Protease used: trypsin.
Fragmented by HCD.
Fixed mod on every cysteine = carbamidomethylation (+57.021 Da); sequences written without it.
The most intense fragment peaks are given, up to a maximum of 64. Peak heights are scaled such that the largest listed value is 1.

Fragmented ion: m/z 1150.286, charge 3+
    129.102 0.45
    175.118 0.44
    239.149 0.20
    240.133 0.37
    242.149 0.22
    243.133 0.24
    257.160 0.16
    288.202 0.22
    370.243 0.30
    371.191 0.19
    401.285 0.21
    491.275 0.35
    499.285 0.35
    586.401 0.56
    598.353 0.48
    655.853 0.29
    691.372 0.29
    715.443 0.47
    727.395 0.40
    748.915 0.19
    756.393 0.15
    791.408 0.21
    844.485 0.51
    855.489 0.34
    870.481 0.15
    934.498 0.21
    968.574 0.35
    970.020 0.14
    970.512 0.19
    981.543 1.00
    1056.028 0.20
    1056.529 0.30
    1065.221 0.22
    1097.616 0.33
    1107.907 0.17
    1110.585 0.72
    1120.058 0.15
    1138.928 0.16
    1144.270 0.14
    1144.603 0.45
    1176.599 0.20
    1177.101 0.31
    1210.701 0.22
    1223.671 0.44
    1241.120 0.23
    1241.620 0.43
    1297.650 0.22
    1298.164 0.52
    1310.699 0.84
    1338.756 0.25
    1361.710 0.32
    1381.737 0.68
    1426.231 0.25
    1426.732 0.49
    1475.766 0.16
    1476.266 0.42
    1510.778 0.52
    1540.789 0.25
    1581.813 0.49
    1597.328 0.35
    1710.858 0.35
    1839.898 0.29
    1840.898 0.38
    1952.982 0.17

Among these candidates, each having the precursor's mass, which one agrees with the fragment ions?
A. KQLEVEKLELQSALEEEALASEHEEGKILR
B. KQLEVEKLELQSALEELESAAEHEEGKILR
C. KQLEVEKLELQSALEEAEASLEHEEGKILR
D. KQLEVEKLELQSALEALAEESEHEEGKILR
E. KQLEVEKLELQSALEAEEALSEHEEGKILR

Chosen: C (KQLEVEKLELQSALEEAEASLEHEEGKILR).

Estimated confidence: confident
Peaks accounted for: y(8) at 981.54; y(11) at 1310.70; y(9) at 1110.59; y(12) at 1381.74; y(5) at 586.40; y(13) at 1510.78; y(7) at 844.49; y(25)²⁺+i at 1426.73; y(14) at 1581.81; b(5) at 598.35; y(6) at 715.44; precursor-NH3³⁺ at 1144.60; y(10) at 1223.67; y(1) at 175.12; y(22)²⁺+i at 1241.62; y(26)²⁺+i at 1476.27; b(6) at 727.40; y(16)+i at 1840.90; b(2)-NH3 at 240.13; y(8)²⁺ at 491.28; b(8) at 968.57; b(4) at 499.29; y(15) at 1710.86; b(7) at 855.49; b(9) at 1097.62; y(24)²⁺ at 1361.71; y(21)²⁺+i at 1177.10; b(3) at 370.24; y(19)²⁺+i at 1056.53; y(11)²⁺ at 655.85; y(12)²⁺ at 691.37; y(16) at 1839.90; y(25)²⁺ at 1426.23; b(11) at 1338.76; int(LE) at 243.13; y(22)²⁺ at 1241.12; b(10) at 1210.70; int(QL) at 242.15; y(2) at 288.20; y(3) at 401.29; y(14)²⁺ at 791.41; b(16)²⁺ at 934.50; b(2)-H2O at 239.15; y(21)²⁺ at 1176.60; y(19)²⁺ at 1056.03; int(QLE) at 371.19; b(13)²⁺ at 748.92; y(17) at 1952.98; b(2) at 257.16; y(26)²⁺ at 1475.77; y(20)²⁺ at 1120.06; precursor-H2O³⁺ at 1144.27; b(17)²⁺ at 970.02